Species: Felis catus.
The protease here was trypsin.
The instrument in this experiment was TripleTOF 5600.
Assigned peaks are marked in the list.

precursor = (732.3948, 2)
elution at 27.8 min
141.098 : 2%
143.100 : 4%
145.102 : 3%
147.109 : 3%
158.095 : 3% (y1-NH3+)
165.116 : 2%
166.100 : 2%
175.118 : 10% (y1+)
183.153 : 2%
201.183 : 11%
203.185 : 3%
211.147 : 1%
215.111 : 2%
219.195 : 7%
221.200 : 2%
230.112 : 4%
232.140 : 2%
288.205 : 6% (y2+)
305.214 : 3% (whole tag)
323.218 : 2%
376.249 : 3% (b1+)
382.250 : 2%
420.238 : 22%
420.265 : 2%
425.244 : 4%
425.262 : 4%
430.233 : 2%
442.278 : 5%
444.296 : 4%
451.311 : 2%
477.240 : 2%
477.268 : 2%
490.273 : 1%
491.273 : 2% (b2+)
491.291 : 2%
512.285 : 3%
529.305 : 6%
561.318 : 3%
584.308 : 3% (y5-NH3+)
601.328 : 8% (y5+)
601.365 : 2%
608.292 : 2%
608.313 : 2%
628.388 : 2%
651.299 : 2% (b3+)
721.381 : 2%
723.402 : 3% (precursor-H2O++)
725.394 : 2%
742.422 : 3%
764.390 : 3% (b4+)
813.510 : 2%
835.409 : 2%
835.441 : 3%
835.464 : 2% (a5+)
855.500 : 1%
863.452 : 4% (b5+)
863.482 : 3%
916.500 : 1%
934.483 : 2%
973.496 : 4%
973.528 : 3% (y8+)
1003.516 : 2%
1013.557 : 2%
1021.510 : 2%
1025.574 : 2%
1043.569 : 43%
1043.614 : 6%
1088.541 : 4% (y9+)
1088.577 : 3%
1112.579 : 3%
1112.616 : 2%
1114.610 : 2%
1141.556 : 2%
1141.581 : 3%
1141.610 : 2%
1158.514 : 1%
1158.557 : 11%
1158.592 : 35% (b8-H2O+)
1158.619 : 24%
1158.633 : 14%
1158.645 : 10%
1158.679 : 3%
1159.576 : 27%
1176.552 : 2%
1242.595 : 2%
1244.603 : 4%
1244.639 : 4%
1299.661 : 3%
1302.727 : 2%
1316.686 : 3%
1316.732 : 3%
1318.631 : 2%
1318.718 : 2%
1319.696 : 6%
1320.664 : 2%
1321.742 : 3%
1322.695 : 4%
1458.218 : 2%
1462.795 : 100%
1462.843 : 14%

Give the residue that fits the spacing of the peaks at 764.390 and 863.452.
Peak-to-peak difference 99.062; matches valine (V), residue mass 99.068.

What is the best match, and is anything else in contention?
[iTRAQ8plex]-ADC[Carbamidomethyl]LVPSEIR
Estimated probability: 0.99